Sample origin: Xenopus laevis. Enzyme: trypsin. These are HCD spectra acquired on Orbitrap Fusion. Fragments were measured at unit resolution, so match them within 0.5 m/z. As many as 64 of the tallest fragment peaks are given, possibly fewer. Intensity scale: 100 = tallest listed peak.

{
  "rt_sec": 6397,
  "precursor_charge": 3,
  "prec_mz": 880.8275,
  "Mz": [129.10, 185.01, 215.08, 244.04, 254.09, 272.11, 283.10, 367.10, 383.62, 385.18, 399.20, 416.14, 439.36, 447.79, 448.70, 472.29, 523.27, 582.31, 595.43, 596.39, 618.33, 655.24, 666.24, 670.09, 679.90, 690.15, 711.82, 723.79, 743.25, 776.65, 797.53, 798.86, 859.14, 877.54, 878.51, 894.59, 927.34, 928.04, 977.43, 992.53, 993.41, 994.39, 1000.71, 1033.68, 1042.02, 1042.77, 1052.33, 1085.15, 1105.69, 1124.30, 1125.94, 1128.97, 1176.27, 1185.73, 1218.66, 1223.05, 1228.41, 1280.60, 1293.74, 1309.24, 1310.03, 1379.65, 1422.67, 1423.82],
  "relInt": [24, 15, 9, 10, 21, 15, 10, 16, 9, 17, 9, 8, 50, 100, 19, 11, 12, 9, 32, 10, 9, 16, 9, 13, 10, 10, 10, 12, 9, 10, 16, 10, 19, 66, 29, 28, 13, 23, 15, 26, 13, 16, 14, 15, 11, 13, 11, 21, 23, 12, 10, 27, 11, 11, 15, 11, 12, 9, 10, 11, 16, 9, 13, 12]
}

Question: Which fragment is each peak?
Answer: 185.01 b2, 244.04 a3, 254.09 b3-18, 272.11 b3, 385.18 b4 or y3, 439.36 y8(2+), 472.29 b5, 582.31 b12-18(2+), 595.43 y5, 596.39 y5 13C, 655.24 b13(2+), 711.82 b14(2+), 859.14 y16(2+), 877.54 y8, 878.51 y8 13C, 928.04 y17(2+), 992.53 y9, 1085.15 y20(2+), 1105.69 y10, 1128.97 y21(2+) or b22(2+), 1176.27 y22-18(2+), 1218.66 y11, 1422.67 b14, 1423.82 b14 13C

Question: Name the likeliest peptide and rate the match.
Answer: (+42.01)-AASLSSEVHSLGQLLIDPGKPLPLR (0.99)

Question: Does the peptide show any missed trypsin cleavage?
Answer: It has none.